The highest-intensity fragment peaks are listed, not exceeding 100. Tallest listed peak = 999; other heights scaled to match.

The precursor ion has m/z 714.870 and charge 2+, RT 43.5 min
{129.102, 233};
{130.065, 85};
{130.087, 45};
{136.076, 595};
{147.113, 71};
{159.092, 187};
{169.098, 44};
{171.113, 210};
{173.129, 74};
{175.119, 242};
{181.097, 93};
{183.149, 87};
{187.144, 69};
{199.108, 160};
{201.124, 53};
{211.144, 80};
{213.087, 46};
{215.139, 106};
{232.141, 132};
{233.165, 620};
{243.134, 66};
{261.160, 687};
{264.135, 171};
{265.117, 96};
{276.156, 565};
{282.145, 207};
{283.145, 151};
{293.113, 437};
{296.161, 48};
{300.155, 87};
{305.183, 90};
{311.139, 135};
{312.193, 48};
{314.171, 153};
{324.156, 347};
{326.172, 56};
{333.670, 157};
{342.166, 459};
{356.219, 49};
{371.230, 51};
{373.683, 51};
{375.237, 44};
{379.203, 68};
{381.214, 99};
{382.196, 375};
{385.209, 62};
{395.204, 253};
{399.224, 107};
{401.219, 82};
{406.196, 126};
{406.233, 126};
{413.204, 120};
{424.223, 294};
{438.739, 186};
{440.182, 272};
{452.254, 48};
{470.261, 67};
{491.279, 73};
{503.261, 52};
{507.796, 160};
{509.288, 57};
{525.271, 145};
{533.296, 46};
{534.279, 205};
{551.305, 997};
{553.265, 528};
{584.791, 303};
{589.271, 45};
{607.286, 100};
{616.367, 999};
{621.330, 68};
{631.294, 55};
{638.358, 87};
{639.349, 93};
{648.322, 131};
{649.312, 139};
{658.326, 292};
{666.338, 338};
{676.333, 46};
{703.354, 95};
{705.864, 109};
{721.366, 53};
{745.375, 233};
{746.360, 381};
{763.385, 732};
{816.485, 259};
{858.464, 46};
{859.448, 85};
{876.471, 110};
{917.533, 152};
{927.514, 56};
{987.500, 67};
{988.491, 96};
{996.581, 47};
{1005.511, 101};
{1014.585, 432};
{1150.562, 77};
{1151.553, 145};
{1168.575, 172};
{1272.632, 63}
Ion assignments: 147.113 is y1 +K, 261.160 is y2 +N, 649.312 is y5 +C[+57.0215]AR[+0.9840], 876.471 is y7 +KV, 438.739 is y7++, 293.113 is b2 +EY, 406.196 is b3 +L, 553.265 is b4 +F, 1168.575 is b9, 584.791 is b9++, 129.102 is y1-H2O, 130.087 is y1-NH3, 401.219 is y3-NH3, 859.448 is y7-NH3, 1150.562 is b9-H2O, 1151.553 is b9-NH3, 265.117 is a2, 525.271 is a4, 705.864 is precursor-H2O++, 375.237 is internal FKV, 424.223 is internal YLF, 136.076 is imm(Y)
Best match: EYLFKVC[+57.0215]AR[+0.9840]NK
Match probability: 55%
Alternative assignments: EYLFKVC[+57.0215]ARN[+0.9840]K 30%
These differ only in where the modification sits.
Species: Homo sapiens
Measured neutral mass: 1427.725 Da

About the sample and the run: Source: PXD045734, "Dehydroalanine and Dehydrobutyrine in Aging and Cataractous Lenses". Species sampled: Homo sapiens. Sample conditions: material: lens fiber cells; extract: urea-insoluble fraction; lens region: outer nucleus. enzyme=trypsin. Spectra were acquired by HCD fragmentation; the instrument was Q Exactive.